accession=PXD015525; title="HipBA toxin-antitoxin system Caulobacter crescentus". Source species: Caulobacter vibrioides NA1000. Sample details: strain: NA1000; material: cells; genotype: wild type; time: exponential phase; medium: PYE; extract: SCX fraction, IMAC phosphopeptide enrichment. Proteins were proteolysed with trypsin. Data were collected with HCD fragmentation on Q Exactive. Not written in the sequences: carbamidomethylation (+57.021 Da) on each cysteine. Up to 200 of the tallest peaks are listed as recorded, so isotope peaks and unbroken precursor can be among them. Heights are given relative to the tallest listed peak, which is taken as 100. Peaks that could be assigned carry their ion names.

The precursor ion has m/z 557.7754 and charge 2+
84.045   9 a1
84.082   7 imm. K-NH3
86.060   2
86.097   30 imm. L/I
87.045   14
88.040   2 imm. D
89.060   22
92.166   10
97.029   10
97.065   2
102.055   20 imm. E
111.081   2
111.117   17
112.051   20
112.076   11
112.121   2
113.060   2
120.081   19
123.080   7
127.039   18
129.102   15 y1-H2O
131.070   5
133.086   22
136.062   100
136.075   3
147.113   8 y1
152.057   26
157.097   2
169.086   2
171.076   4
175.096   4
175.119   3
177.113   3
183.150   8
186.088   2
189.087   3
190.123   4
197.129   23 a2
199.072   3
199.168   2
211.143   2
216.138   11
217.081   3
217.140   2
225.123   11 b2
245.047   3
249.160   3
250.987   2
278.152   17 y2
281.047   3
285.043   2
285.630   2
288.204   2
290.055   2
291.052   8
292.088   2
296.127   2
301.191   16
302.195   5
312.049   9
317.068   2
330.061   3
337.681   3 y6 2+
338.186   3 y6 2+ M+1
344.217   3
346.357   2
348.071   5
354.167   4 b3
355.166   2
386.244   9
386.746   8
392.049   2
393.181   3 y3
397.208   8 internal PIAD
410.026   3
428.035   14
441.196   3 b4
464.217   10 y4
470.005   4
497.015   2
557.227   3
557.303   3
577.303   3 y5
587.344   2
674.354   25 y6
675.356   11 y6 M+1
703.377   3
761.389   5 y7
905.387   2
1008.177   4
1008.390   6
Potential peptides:
1. (-17.03)-QIESPIADMK (prob. 99%)
Mods: cyclisation to pyroglutamate on the N-terminus
Elemental formula: C48H79N11O17S
Cleavages seen: 8 of 9
Stretches of unproven order: Q1-I2